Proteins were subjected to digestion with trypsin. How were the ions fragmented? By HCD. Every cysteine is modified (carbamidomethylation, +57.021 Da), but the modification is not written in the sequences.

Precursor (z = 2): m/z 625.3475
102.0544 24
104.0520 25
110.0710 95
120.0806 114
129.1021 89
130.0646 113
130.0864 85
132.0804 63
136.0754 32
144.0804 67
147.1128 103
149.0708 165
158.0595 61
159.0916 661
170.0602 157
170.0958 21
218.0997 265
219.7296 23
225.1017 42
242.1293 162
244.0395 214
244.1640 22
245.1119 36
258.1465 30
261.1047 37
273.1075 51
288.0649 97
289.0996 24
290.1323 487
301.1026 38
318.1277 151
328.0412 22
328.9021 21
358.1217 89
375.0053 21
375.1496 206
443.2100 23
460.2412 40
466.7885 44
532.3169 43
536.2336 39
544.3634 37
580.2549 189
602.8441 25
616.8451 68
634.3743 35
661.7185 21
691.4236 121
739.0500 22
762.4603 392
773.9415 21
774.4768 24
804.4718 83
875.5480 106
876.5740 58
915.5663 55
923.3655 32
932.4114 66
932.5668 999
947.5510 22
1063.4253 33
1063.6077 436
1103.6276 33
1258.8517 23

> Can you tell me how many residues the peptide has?
Its length is 10 residues.

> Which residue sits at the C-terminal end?
That is lysine (K).

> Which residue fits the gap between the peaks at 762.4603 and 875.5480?
gap=113.0877; residue=leucine or isoleucine (L/I); residue mass=113.0841

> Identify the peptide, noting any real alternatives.
- WMGIAFRIQK (firm)

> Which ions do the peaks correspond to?
932.5668 = y8, 159.0916 = imm W, 290.1323 = a2, 1063.6077 = y9, 762.4603 = y6, 375.1496 = b3, 318.1277 = b2, 691.4236 = y5, 120.0806 = imm F, 875.5480 = y7, 147.1128 = y1, 129.1021 = y1-H2O, 130.0864 = y1-NH3, 616.8451 = parent-NH3^2, 466.7885 = y8^2, 532.3169 = y9^2, 544.3634 = y4, 258.1465 = y2-NH3, 104.0520 = imm M

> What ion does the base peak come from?
You are looking at y8 at m/z 932.5668, which corresponds to the last 8 residues (GIAFRIQK), charge 1+.

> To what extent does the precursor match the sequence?
Theoretical m/z 625.3473; mass error +0.3 ppm.